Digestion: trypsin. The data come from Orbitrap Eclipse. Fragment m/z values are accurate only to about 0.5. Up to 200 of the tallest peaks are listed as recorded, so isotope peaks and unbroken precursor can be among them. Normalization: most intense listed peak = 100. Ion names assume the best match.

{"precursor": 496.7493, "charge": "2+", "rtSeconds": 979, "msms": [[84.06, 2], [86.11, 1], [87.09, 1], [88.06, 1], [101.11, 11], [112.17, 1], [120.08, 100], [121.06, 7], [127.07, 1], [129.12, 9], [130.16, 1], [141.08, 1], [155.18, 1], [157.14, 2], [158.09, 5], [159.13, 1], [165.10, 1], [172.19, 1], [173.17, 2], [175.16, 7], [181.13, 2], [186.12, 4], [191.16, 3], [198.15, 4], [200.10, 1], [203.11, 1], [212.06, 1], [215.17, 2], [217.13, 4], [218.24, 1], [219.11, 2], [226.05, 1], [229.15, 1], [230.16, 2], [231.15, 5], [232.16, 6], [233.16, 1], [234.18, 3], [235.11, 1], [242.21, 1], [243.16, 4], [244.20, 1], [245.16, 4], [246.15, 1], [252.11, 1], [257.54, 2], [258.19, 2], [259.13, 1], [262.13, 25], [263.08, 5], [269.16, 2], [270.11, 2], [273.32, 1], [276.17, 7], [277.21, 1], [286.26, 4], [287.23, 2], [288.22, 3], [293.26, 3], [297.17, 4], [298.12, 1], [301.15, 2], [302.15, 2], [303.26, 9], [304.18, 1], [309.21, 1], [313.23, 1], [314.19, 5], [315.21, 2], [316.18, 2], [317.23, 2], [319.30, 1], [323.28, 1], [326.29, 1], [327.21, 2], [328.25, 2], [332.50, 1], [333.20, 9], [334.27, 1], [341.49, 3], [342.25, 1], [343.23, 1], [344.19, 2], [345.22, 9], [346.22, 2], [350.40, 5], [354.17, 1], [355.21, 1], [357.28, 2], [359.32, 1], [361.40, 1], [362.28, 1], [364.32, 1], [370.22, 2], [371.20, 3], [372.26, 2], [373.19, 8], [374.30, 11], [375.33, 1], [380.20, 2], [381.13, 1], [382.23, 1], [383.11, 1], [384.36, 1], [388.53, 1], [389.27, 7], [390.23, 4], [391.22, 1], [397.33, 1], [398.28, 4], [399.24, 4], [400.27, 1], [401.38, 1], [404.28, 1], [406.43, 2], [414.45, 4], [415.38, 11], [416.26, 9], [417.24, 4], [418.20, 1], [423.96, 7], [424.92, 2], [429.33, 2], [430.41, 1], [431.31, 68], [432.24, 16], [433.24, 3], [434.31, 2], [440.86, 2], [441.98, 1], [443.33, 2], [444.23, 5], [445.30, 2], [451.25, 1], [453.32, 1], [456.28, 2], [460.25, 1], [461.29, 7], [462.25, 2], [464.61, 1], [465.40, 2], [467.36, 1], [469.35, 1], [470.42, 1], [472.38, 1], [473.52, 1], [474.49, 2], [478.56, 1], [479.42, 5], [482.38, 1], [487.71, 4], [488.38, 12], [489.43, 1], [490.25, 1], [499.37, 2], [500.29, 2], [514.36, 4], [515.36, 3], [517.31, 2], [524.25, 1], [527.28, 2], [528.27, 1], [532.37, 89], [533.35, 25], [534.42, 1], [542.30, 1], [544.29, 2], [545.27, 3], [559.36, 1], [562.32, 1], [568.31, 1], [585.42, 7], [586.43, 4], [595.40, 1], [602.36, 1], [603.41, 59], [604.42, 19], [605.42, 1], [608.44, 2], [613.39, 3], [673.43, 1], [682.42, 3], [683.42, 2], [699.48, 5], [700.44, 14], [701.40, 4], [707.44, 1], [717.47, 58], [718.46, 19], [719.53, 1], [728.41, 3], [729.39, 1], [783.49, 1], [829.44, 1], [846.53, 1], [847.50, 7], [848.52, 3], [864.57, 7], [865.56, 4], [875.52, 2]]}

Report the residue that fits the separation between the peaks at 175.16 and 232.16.
Measured gap 57.00 versus residue mass 57.02: a match to glycine (G).

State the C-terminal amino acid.
R = arginine.

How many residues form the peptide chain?
Residues: 11.

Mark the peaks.
101.11 (a2) | 120.08 (imm F) | 129.12 (b2) | 175.16 (y1) | 215.17 (y2-NH3) | 232.16 (y2) | 258.19 (b3-H2O) | 276.17 (b3) | 286.26 (y3-NH3) | 303.26 (y3) | 373.19 (b4-NH3) | 374.30 (y4) | 375.33 (y4 iso1) | 431.31 (y5) | 432.24 (y5 iso1) | 444.23 (b5-NH3) | 445.30 (b5-NH3 iso1) | 461.29 (b5) | 462.25 (b5 iso1) | 514.36 (y6-H2O) | 532.37 (y6) | 533.35 (y6 iso1) | 545.27 (b6-NH3) | 585.42 (y7-H2O) | 603.41 (y7) | 604.42 (y7 iso1) | 699.48 (y8-H2O) | 700.44 (y8-NH3) | 701.40 (y8-NH3 iso1) | 717.47 (y8) | 718.46 (y8 iso1) | 847.50 (y9-NH3) | 848.52 (y9-NH3 iso1) | 864.57 (y9) | 865.56 (y9 iso1)

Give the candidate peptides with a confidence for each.
GAFNATGAAGR [0.99]

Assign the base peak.
m/z 120.08 is due to imm F, that is, the immonium ion of phenylalanine.

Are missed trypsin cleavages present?
No, none.